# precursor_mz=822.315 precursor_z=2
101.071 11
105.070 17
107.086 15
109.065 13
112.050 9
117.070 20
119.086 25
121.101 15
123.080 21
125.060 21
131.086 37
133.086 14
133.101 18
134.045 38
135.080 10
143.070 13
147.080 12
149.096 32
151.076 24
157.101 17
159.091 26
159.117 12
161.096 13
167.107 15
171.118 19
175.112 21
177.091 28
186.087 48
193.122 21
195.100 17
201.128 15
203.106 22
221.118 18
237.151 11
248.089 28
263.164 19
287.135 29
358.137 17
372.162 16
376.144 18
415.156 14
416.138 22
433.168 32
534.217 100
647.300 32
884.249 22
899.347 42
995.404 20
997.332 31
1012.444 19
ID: NAWS(ph)DDDLLTGQGGD 99%
PTMs: phosphorylation on S4
Matched intensity: 47%
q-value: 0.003
Protein: EF-hand domain-containing protein (A0A913XZF1)
Measured neutral mass: 1642.615 Da
Termini: one end was not made by the enzyme
Order not fixed by the main ion series: N1-A2, W3-D7
Ion assignments: {"101.071": "immonium Q", "134.045": "y1", "159.091": "immonium W", "186.087": "b2", "248.089": "y3", "287.135": "TGQ internal", "358.137": "y4-H2O", "376.144": "y4", "415.156": "y5-H2O", "416.138": "y5-NH3", "433.168": "y5", "534.217": "y6", "647.300": "y7", "884.249": "b7", "899.347": "b8-H3PO4", "997.332": "b8", "1012.444": "b9-H3PO4"}

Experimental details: Species of origin: Exaiptasia diaphana. Recorded for this sample: material: whole anemones; extract: TiO2 phosphopeptide enrichment after high pH fractionation. Protein digestion was performed with trypsin. These are deconvoluted peaks, so an ion of higher charge, the precursor included, can appear at its 1+ m/z.